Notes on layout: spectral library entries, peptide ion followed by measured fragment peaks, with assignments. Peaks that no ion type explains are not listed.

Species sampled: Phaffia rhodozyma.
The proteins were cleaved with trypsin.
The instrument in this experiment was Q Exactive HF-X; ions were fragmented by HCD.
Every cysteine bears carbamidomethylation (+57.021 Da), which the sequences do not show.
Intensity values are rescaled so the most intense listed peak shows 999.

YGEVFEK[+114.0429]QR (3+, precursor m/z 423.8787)
120.081 608 imm F
136.076 999 imm Y
175.119 404 y_1
221.092 118 b_2
286.138 110 int. GEV
303.177 203 y_2
350.134 150 b_3
545.314 242 y_3
674.357 229 y_4
821.425 178 y_5
902.479 60 y_6-H2O
Conf.: confident, 99%

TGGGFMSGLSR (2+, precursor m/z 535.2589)
120.081 494 imm F
131.081 220 a_2
158.092 139 y_1-NH3
159.076 434 b_2
175.119 471 y_1
216.098 154 b_3
273.119 174 b_4
399.199 139 y_7²⁺
432.256 304 y_4
519.288 918 y_5
526.250 159 prec-H2O²⁺
650.329 999 y_6
797.398 269 y_7
854.419 321 y_8
911.440 500 y_9
968.463 433 y_10
Conf.: confident, 99%

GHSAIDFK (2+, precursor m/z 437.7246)
110.071 201 imm H
120.081 217 imm F
129.102 421 y_1-H2O
130.086 170 y_1-NH3
131.082 22 int. SA-CO
147.113 399 y_1
159.076 47 int. SA
167.093 323 a_2
195.088 980 b_2
225.098 34 int. HS
229.118 24 int. ID
264.109 139 b_3-H2O
272.160 22 int. SAI
276.171 100 y_2-H2O
277.155 31 y_2-NH3
282.119 205 b_3
294.181 999 y_2
300.155 29 int. AID
335.146 76 b_4-H2O
353.157 116 b_4
387.187 100 int. SAID
400.207 21 y_7-H2O²⁺
409.209 164 y_3
428.719 71 prec-H2O²⁺
448.230 28 b_5-H2O
466.241 70 b_5
522.292 44 y_4
563.257 115 b_6-H2O
581.268 209 b_6
593.329 94 y_5
662.352 32 y_6-H2O
680.361 373 y_6
Conf.: confident, 99%

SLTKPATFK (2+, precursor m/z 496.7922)
120.081 105 imm F
129.102 450 y_1-H2O
130.086 103 y_1-NH3
147.113 166 y_1
169.097 23 int. PA
173.128 999 a_2
201.123 300 b_2
212.139 78 int. TK-H2O
215.139 12 int. LT
230.150 227 int. TK
252.134 21 int. PAT-H2O
270.145 58 int. PAT
276.170 23 y_2-H2O
294.181 102 y_2
302.171 64 b_3
337.697 13 y_6-NH3²⁺
346.210 20 y_6²⁺
377.217 22 y_3-H2O
387.729 21 y_7-H2O²⁺
395.229 72 y_3
396.734 101 y_7²⁺
412.256 23 b_4-H2O
417.212 57 int. PATF
444.271 13 y_8-H2O²⁺
453.277 74 y_8²⁺
466.266 30 y_4
487.787 105 prec-H2O²⁺
545.307 91 y_5-H2O
563.319 731 y_5
598.355 11 b_6
673.404 28 y_6-H2O
674.387 11 y_6-NH3
681.393 41 b_7-H2O
691.414 154 y_6
699.402 40 b_7
774.451 46 y_7-H2O
792.461 464 y_7
828.462 21 b_8-H2O
846.470 22 b_8
905.539 13 y_8
Conf.: confident, 99%